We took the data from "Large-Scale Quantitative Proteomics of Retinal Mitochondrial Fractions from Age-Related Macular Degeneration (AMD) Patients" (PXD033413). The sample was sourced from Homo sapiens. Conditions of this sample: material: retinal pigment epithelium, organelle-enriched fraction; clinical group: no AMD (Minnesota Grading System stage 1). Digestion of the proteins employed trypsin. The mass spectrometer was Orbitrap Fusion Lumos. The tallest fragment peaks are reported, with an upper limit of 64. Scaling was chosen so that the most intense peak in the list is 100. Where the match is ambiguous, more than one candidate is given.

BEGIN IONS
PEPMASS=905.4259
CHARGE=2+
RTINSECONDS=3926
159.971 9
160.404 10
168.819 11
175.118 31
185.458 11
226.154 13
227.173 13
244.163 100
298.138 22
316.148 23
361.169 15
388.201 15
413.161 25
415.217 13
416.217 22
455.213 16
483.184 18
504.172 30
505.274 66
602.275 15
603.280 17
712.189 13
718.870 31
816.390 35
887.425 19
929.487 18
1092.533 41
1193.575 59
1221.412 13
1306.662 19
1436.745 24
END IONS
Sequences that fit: {"LDDC[+57.0215]ITYISSHPNFK": "90%"}
Calculated mass: 1808.8403 Da
Precursor mass error: -1.7 ppm
Explained intensity: 38%
Bond coverage: 6 of 14
Taxon: Homo sapiens
Observed mass: 1808.837 Da
Order taken from the database: L1-C4, S9-H11, P12-K15
Assigned peaks: 505.274 = y4, 816.390 = y7, 929.487 = y8, 1092.533 = y9, 1193.575 = y10, 1306.662 = y11, 504.172 = b4, 316.148 = a3